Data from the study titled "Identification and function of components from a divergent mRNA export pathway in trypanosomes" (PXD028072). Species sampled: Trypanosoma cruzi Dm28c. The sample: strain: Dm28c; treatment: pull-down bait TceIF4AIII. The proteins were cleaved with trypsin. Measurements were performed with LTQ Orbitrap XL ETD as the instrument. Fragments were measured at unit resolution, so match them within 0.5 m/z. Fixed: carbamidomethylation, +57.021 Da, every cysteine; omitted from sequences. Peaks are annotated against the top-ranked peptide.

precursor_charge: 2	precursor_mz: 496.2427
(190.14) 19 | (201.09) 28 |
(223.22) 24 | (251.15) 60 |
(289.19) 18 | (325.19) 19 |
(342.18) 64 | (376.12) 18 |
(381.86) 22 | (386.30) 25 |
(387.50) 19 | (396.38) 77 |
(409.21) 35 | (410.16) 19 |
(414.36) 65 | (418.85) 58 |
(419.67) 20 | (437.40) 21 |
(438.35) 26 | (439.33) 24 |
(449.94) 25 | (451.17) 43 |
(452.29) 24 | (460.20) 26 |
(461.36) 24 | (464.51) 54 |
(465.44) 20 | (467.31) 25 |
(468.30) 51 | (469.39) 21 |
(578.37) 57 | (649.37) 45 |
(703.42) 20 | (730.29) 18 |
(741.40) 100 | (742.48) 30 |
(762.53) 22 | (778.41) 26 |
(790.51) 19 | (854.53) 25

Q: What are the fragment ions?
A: y2 (289.19), y5 (578.37), y6 (741.40), y7 (854.53), b2 (251.15), b3 (414.36), b6 (703.42), b3-18 (396.38), a2 (223.22), a3 (386.30), y6+i (742.48)

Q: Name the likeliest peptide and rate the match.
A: HLYMTGNR
Confidence: 95%